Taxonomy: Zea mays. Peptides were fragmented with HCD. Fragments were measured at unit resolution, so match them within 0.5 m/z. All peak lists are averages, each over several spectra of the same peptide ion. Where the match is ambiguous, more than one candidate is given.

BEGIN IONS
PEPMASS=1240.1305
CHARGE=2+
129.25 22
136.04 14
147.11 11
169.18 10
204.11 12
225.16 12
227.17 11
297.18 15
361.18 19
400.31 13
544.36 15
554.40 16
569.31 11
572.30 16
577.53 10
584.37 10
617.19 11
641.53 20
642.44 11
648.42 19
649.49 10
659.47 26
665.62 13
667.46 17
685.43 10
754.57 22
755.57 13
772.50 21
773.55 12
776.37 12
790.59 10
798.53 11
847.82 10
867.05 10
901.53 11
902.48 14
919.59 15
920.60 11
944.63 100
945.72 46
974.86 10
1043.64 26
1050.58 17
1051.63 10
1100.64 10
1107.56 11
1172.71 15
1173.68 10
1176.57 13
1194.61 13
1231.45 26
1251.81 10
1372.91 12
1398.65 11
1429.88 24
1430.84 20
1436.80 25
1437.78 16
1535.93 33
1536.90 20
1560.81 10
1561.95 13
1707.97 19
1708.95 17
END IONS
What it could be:
1) FSLSHSIFMGSLEVPAQASETIK: 99%
PTMs: none; Share of listed intensity explained: 70%; Bond coverage: 14 of 22; Stretches of unproven order: F1-H5, P15-A16, S19-I22
Identified fragments:
mz,ion
147.11,y1
577.53,y5
648.42,y6
776.37,y7
944.63,y9
1043.64,y10
1172.71,y11
1372.91,y13
1429.88,y14
1560.81,y15
1707.97,y16
572.30,b5
659.47,b6
772.50,b7
919.59,b8
1050.58,b9
1107.56,b10
1194.61,b11
1436.80,b13
1535.93,b14
129.25,y1-H2O
554.40,b5-H2O
754.57,b7-H2O
901.53,b8-H2O
1176.57,b11-H2O
544.36,a5
1231.45,prec-H2O²⁺
649.49,y6+i
755.57,b7-H2O+i
773.55,b7+i
920.60,b8+i
945.72,y9+i
1051.63,b9+i
1173.68,y11+i
1430.84,y14+i
1437.78,b13+i
1536.90,b14+i
1708.95,y16+i